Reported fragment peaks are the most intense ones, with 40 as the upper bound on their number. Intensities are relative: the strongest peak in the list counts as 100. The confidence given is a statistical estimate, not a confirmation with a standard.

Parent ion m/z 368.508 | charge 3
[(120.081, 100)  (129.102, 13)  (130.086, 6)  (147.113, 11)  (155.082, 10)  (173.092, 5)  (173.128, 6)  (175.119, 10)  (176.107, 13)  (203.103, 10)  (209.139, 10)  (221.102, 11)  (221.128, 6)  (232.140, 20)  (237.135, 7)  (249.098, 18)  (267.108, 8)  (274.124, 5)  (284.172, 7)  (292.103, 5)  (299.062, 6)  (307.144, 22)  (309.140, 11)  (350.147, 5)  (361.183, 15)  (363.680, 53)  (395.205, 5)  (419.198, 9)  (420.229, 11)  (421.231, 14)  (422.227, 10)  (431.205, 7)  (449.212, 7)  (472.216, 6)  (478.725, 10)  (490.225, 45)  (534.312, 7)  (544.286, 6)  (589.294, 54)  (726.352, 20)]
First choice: FTEHVEEGR
Confidence in the match: 99%
Next best: -
Calculated monoisotopic mass: 1102.5043 Da; Intensity explained: 65%; Species: Mus musculus; Observed mass: 1102.502 Da
Fragment annotation:
120.08	imm F
589.29	y5
363.68	y6++
490.23	y4
726.35	y6
232.14	y2
249.10	int EH-H2O
361.18	y3
478.73	y8++
209.14	int HV-CO
175.12	y1
419.20	y7-H2O++
267.11	int EH
237.14	int HV
221.13	a2
472.22	y4-H2O

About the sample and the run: The analysed material came from Mus musculus. Sample conditions: material: kidney; time: adult; extract: 80S ribosome (monosome) proteins. Digestion of the proteins employed trypsin. Instrument and fragmentation method: Orbitrap Fusion Lumos, HCD.